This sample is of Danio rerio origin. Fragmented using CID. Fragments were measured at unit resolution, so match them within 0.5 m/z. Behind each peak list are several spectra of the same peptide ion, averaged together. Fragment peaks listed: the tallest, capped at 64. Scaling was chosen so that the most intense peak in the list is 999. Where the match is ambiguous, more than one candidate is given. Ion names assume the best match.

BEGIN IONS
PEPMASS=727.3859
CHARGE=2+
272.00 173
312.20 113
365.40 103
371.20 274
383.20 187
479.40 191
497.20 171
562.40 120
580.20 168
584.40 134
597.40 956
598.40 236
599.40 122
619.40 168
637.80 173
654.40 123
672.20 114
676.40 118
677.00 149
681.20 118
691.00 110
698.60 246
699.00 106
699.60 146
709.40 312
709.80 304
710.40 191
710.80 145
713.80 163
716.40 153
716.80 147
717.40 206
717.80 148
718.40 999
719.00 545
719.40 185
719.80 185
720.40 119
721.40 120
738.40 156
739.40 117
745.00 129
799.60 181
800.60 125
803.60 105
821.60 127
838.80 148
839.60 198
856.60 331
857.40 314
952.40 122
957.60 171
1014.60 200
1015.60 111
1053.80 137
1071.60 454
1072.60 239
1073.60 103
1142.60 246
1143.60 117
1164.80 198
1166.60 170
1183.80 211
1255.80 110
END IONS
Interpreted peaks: 371.20 (y3); 597.40 (y5); 698.60 (y6); 799.60 (y7); 856.60 (y8); 957.60 (y9); 1014.60 (y10); 1071.60 (y11); 1142.60 (y12); 1255.80 (y13); 677.00 (y14²⁺); 312.20 (b3); 383.20 (b4); 497.20 (b6); 365.40 (b4-H2O); 738.40 (b9-H2O); 479.40 (b6-H2O or y9²⁺); 839.60 (b10-H2O or y8-NH3); 718.40 (parent-H2O²⁺); 1015.60 (y10 iso1); 1072.60 (y11 iso1); 1143.60 (y12 iso1)
Top candidate: TPLAGGTGTTPEVPR
Estimated confidence: 99%
Cleavages seen: 11 of 14